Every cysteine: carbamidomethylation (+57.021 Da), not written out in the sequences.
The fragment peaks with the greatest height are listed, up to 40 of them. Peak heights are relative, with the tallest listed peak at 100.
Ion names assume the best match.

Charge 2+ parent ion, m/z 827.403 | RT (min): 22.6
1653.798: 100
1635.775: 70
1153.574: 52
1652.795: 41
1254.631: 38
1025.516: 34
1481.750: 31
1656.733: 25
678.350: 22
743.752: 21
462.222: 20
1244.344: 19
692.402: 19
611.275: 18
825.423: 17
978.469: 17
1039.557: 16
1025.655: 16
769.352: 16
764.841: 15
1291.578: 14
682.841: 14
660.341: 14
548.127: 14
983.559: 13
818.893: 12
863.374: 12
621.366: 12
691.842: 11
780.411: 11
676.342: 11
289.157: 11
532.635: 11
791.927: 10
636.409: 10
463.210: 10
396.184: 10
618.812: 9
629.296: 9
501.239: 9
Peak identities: y4 462.222, b5 501.239, b6-18 611.275, y11-18(2+) 618.812, b6 629.296, y6 676.342, y12-18(2+) 682.841, y12(2+) 691.842, p-17(2+) 818.893, b9 978.469, y9 1025.516, y10 1153.574, y11 1254.631, y13 1481.750, p 1653.798
Best hit: GDVQTQTFTTIDEAK 99%
Formula: C70H112N18O28
Theoretical neutral mass: 1652.7893 Da
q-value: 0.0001

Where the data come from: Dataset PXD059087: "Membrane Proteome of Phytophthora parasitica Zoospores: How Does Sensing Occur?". The sample was prepared from Phytophthora nicotianae. Recorded for this sample: material: zoospore flagella membrane fraction; time: zoospore stage; medium: V8 liquid medium, then 2% water agar for 7 days, zoospores released in water; extract: membrane-enriched (Mem-PER), SDS-PAGE gel band in-gel tryptic digest. The proteins had been digested by trypsin. Which instrument? timsTOF Pro.